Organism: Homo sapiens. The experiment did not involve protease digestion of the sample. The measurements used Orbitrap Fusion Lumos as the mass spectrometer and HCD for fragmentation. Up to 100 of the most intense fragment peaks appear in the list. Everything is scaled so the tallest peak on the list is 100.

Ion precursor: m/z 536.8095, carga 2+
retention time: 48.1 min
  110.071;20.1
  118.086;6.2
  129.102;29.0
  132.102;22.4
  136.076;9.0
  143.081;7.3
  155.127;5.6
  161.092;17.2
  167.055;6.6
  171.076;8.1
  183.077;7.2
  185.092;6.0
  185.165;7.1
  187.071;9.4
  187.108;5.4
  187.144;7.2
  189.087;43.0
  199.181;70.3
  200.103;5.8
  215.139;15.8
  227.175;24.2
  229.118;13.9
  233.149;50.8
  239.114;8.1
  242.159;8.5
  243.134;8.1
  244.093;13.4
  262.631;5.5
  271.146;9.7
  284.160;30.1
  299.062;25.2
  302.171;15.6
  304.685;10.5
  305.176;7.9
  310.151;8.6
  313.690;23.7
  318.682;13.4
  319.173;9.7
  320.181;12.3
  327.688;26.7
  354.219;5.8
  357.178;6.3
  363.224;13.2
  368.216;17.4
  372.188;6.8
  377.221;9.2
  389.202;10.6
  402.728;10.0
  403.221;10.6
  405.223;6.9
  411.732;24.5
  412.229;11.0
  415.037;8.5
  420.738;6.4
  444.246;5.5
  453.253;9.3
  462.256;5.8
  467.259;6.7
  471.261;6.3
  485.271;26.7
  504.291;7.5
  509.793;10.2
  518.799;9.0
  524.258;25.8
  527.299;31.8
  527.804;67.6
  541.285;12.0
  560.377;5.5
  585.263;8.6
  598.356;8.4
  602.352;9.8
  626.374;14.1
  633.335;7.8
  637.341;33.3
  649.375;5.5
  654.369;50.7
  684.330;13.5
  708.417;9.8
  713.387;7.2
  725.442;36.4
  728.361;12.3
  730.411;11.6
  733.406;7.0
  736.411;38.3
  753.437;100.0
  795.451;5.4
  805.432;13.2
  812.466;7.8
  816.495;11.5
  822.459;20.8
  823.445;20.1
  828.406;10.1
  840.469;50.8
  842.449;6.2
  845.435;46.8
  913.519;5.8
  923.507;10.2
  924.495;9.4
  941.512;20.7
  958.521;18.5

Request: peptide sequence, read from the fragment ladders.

The precursor appears at m/z 536.8095 with charge 2+; its neutral mass is 1071.604 Da.

y ladder, starting at 19.018 for water plus a proton, read from the C-terminus:
y1 132.102: +113.084 = L/I
y2 233.149: +101.047 = T
y3 320.181: +87.032 = S
y? 816.495: +496.314 = an open gap
Beyond the last y ion, up to the whole peptide (MH+): 256.12 = perhaps Q + Q

b ions read from the N-terminal end; the starting point is a proton (1.007):
b? 541.285: +540.278 = an open gap
b? 654.369: +113.084 = L/I
b? 753.437: +99.068 = V
b? 840.469: +87.032 = S
b? 941.512: +101.043 = T
MH+ less water exceeds the last b ion by 113.09, corresponding to L/I

Across the two ladders, b 541.285 to the complement of y 816.495: 284.16 = a gap (could be Q + R, in either order)

So far the sequence reads {256.12}{284.16}LVSTL, with masses in place of the unread parts. L is written for L/I.

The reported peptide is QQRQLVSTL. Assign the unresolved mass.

256.12 Da is QQ, whose residues add up to 256.117.
284.16 Da is RQ, whose residues add up to 284.160.
The whole peptide comes to 1071.604 Da, against 1071.604 measured.

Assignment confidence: 0.99
Fragment ions: 132.10 y1; 161.09 internal-ST-CO; 171.08 internal-ST-H2O; 187.11 internal-VS; 189.09 internal-ST; 215.14 y2-H2O; 233.15 y2; 239.11 b2-H2O; 262.63 b4-NH3 2+; 271.15 b4 2+; 302.17 y3-H2O; 318.68 b5-H2O 2+; 319.17 b5-NH3 2+; 320.18 y3; 327.69 b5 2+; 368.22 b6-H2O 2+; 377.22 b6 2+; 411.73 b7-H2O 2+; 412.23 b7-NH3 2+; 420.74 b7 2+; 462.26 b8-H2O 2+; 471.26 b8 2+; 524.26 b4-NH3; 527.80 precursor-H2O 2+; 541.29 b4; 626.37 a5; 637.34 b5-NH3; 654.37 b5; 725.44 a6; 736.41 b6-NH3; 753.44 b6; 816.50 y7; 822.46 b7-H2O; 823.45 b7-NH3; 840.47 b7; 913.52 a8; 923.51 b8-H2O; 924.50 b8-NH3; 941.51 b8
Apparently also in the isolation window: ILDQKINEV/2 at m/z 536.31, with 118.09 y1; 227.18 b2; 598.36 b5; 602.35 y5; 730.41 y6; 845.44 y7; 958.52 y8